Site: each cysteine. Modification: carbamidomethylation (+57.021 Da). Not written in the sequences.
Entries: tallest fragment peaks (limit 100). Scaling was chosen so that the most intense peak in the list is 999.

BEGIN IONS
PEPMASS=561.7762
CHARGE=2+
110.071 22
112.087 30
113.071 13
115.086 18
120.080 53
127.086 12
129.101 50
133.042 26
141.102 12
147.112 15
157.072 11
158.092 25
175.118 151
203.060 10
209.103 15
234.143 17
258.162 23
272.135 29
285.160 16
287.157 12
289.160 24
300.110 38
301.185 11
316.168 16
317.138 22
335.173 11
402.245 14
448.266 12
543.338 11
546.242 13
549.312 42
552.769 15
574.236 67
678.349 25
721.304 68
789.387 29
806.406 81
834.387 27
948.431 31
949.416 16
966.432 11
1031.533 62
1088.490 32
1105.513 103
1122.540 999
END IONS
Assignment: CRQEFLNR (confidence 99%)
Modifications: only the fixed ones | Molecular formula: C46H75N17O14S | Calculated monoisotopic mass: 1121.5400 Da | Error: -1.9 ppm | Explained intensity: 77% | Bonds covered: 6 of 7 | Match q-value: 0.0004 | Neutral mass: 1121.538 Da | Order not fixed by the main ion series: C1-R2
Ions assigned:
ion	m/z
y(1)	175.118
y(2)	289.160
y(3)	402.245
y(4)	549.312
y(5)	678.349
y(6)	806.406
b(2)	317.138
b(4)	574.236
b(5)	721.304
b(6)	834.387
b(7)	948.431
y(1)-NH3	158.092
y(2)-NH3	272.135
y(6)-NH3	789.387
b(2)-NH3	300.110
a(1)	133.042
a(4)	546.242
prec-H2O 2+	552.769
prec	1122.540
imm. R-NH3	112.087
imm. F	120.080

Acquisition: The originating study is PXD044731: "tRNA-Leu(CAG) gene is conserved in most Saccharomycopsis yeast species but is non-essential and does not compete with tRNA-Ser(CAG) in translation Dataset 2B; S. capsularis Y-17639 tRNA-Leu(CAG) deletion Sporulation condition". The sample material stems from Saccharomycopsis capsularis. The study asks whether the conserved tRNA-Leu(CAG) gene in Saccharomycopsis yeasts, which translate CUG as serine, contributes to translation, particularly during sporulation. This dataset covers a tRNA-Leu(CAG) deletion strain of S. capsularis grown under sporulation conditions, analysed by shotgun proteomics to check how CUG codons are translated. Experimental condition: strain: NRRL Y-17639; genotype: tRNA-Leu(CAG) deletion; material: cells; treatment: sporulation condition; medium: YM agar; time: 24 days at 25 °C. Enzyme used for proteolysis: trypsin. The spectra were recorded on Q Exactive. Note that fragments of known charge are reported as if singly charged.